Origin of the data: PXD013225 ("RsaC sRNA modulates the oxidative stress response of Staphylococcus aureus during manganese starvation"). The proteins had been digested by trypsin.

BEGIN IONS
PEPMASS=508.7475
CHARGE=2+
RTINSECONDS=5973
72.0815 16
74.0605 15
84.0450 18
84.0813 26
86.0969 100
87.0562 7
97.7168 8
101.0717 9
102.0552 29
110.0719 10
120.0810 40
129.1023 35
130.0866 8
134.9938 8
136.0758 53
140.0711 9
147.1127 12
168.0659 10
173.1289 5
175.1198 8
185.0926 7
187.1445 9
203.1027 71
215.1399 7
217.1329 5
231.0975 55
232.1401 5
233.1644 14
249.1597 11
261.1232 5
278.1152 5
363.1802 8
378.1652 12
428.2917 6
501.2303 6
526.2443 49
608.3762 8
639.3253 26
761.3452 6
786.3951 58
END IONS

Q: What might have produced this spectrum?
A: TEFLYMGR, 99%

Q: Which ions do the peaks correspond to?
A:
y1 175.12
y2 232.14
y3 363.18
y4 526.24
y5 639.33
y6 786.40
b2 231.10
b3 378.17
a1 74.06
a2 203.10
immonium E-H2O 84.05
immonium L/I 86.10
immonium E 102.06
immonium F 120.08
immonium Y 136.08